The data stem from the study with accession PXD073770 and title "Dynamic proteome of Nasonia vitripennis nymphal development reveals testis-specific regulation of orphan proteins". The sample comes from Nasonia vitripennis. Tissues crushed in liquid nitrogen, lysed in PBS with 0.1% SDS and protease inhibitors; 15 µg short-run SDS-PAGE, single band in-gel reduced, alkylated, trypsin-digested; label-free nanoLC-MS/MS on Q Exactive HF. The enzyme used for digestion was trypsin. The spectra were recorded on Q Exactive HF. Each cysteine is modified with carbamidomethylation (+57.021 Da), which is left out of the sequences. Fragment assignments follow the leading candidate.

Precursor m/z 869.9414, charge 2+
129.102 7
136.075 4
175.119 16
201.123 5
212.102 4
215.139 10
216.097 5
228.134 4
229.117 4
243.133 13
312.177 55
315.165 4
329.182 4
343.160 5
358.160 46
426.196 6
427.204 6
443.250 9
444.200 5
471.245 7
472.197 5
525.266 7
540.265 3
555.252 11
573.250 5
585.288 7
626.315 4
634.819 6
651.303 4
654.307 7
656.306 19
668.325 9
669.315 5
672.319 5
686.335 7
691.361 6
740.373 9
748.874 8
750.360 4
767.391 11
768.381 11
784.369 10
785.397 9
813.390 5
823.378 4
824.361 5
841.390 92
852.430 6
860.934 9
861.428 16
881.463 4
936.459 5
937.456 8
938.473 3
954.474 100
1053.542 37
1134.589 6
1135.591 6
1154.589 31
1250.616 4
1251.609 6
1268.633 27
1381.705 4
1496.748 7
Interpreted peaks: {"y1 +R": 175.119, "y2 +H": 312.177, "y3 +D": 427.204, "y5 +TQ": 656.306, "y6 +Q": 784.369, "y7 +G": 841.390, "y8 +L": 954.474, "y9 +V": 1053.542, "y10 +T": 1154.589, "y11 +N": 1268.633, "y11^2+": 634.819, "y12 +L": 1381.705, "y12^2+": 691.361, "y13 +D": 1496.748, "y13^2+": 748.874, "y14^2+ +E": 813.390, "b2 +IE": 243.133, "b3 +D": 358.160, "b4 +L": 471.245, "b5 +N": 585.288, "b6 +T": 686.335, "b7 +V": 785.397, "y7-H2O": 823.378, "y7-NH3": 824.361, "y8-H2O": 936.459, "y11-H2O": 1250.616, "y11-NH3": 1251.609, "b6-H2O": 668.325, "b7-H2O": 767.391, "b7-NH3": 768.381, "b8-NH3": 881.463, "b9-NH3": 938.473, "a2": 215.139, "a4": 443.250, "precursor-H2O^2+": 860.934, "precursor-NH3^2+": 861.428, "int TV": 201.123, "int NT": 216.097, "int LN": 228.134, "int DL": 229.117, "int NTV": 315.165, "int LNT": 329.182, "int DLN": 343.160}
Sequence: IEDLNTVLGQTQDHR 99%
Molecular formula: C72H119N23O27
Theoretical neutral mass: 1737.8646 Da
Intensity explained: 85%
Cleavages seen: 13 of 14
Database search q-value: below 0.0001
Taxon: Nasonia vitripennis
Precursor neutral mass: 1737.868 Da
Order taken from the database: T11-Q12